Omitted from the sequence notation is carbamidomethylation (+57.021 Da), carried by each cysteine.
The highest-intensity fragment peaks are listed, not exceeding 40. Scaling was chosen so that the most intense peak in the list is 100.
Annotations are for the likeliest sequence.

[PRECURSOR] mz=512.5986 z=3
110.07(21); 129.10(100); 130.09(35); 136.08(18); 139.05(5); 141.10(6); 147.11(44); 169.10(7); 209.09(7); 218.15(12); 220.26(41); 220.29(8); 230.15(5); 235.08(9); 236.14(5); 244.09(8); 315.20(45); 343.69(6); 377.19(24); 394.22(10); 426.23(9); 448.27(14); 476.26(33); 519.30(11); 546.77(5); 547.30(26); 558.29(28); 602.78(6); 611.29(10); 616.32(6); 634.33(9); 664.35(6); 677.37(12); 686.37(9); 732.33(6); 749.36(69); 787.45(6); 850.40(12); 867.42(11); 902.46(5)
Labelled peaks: {"y1-H2O": 129.10, "y1-NH3": 130.09, "Y immonium": 136.08, "internal PA-CO": 141.10, "y1": 147.11, "internal PA": 169.10, "y2": 218.15, "internal TK": 230.15, "internal NE": 244.09, "y3": 315.20, "y6^2": 343.69, "b3": 377.19, "y7^2": 394.22, "y4-H2O": 426.23, "a4": 448.27, "b4": 476.26, "a5": 519.30, "b10^2": 546.77, "b5": 547.30, "y5": 558.29, "b11-NH3^2": 602.78, "b11^2": 611.29, "b6-H2O": 616.32, "b6": 634.33, "y6": 686.37, "b7-NH3": 732.33, "b7": 749.36, "b8": 850.40, "y8": 902.46}
Assignment: RGYVASDTKNEPAK
How sure: 99%
Modifications: none
Theoretical neutral mass: 1534.7740 Da
Protein match: Elongation factor 1-alpha (PF3D7_1357000, Q8I0P6)
Residues: 308-321
Precursor neutral mass: 1534.774 Da

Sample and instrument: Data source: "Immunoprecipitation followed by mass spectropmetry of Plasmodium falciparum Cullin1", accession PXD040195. The sample analysed here came from Plasmodium falciparum 3D7. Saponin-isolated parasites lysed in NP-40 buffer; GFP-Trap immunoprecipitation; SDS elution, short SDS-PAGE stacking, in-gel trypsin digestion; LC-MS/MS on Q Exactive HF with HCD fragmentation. Enzymatic digestion was performed using trypsin. Precursors were fragmented using HCD; instrument: Q Exactive HF.